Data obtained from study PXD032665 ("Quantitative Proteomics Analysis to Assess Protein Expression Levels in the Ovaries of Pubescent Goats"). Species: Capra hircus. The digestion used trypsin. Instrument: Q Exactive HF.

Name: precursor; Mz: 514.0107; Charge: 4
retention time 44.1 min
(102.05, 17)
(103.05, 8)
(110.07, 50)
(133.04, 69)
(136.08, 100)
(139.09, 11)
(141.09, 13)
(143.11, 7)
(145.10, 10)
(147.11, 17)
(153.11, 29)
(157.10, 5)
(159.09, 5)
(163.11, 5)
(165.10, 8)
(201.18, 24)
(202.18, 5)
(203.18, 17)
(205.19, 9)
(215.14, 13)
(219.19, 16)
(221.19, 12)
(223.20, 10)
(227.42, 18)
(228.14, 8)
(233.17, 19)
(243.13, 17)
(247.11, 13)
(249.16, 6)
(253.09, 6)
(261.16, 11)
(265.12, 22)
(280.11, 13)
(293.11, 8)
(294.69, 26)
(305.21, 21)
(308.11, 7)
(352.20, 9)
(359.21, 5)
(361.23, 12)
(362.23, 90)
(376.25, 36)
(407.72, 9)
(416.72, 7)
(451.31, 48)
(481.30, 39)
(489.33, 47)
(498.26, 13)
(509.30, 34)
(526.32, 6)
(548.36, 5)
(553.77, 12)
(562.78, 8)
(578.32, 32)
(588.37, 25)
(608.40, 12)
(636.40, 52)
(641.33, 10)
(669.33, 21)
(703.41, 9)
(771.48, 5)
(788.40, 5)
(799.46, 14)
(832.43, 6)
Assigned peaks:
- y1+, 451.31
- y2+, 588.37
- y2++, 294.69
- y3+, 703.41
- y3++, 352.20
- y4+, 832.43
- y4++, 416.72
- y5++, 498.26
- y6++, 562.78
- b1+, 362.23
- b2+, 509.30
- b3+, 669.33
- y4-H2O++, 407.72
- y6-H2O++, 553.77
- a2+, 481.30
- a3+, 641.33
- int LE, 243.13
- E immonium, 102.05
- H immonium, 110.07
- C(cam) immonium, 133.04
- Y immonium, 136.08
- whole tag, 305.21
Peptide: [+304.2054]-GFC[+57.0215]FLEYEDHK[+304.2054]
Confidence: almost certain
PTMs: an iTRAQ 8-plex tag on the N-terminus, carbamidomethylation on C3 and an iTRAQ 8-plex tag on K11
Theoretical neutral mass: 2052.0236 Da
Error: -4.8 ppm
Backbone bonds with an ion: 9 of 10
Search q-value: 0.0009